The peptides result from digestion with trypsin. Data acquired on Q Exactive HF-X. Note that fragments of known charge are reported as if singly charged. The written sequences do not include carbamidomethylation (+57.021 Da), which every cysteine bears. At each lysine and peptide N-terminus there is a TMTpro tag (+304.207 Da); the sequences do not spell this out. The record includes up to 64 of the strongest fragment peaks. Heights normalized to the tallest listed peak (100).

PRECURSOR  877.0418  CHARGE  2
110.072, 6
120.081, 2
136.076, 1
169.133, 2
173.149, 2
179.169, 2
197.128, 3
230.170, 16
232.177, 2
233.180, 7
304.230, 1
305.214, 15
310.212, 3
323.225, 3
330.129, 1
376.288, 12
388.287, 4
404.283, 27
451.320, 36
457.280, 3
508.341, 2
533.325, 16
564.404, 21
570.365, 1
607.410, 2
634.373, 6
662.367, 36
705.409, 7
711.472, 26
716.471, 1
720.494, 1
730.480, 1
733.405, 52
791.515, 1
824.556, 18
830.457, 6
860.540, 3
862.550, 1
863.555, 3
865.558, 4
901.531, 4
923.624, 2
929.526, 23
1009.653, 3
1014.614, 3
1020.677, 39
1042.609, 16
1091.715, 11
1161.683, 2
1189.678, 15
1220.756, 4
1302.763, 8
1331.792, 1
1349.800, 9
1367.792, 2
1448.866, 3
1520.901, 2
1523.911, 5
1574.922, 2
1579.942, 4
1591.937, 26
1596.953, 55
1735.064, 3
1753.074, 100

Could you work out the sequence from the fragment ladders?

The precursor has m/z 877.0418 and charge 2+, which gives a neutral mass of 1752.069 Da.

For the y series, read from the C-terminus and start from water plus a proton (19.018):
y1 451.320: +432.302 = K(+304.21)
y2 564.404: +113.084 = L/I
y3 711.472: +147.068 = F
y4 824.556: +113.084 = L/I
y5 923.624: +99.068 = V
y6 1020.677: +97.053 = P
y7 1091.715: +71.038 = A
y8 1220.756: +129.041 = E
y9 1349.800: +129.044 = E
Delta (MH+ - last y): 403.28 = V with the terminal +304.21

b series, N-terminal end first, starting from the mass of a proton (1.007):
b1 404.283: +403.276 = V with the terminal +304.21
b2 533.325: +129.042 = E
b3 662.367: +129.042 = E
b4 733.405: +71.038 = A
b5 830.457: +97.052 = P
b6 929.526: +99.069 = V
b7 1042.609: +113.083 = L/I
b8 1189.678: +147.069 = F
b9 1302.763: +113.085 = L/I
From the last b ion to the whole peptide (MH+ - H2O): 432.30 = K(+304.21)

The assignment is VEEAPVLFLK, and calculation gives its mass as 1752.068 Da. The mass differences alone cannot distinguish L from I.

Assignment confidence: near certain
Marked peaks:
- Imm-F, 120.081
- PV-CO internal, 169.133
- PV internal, 197.128
- cleaved tag, 305.214
- PVL internal, 310.212
- EEA internal, 330.129
- a1, 376.288
- b1, 404.283
- y1, 451.320
- PVLF internal, 457.280
- b2, 533.325
- y2, 564.404
- PVLFL internal, 570.365
- a3, 634.373
- b3, 662.367
- a4, 705.409
- y3, 711.472
- b4, 733.405
- y4, 824.556
- b5, 830.457
- a6, 901.531
- y5, 923.624
- b6, 929.526
- a7, 1014.614
- y6, 1020.677
- b7, 1042.609
- y7, 1091.715
- a8, 1161.683
- b8, 1189.678
- y8, 1220.756
- b9, 1302.763
- y9-H2O, 1331.792
- y9, 1349.800
- prec, 1753.074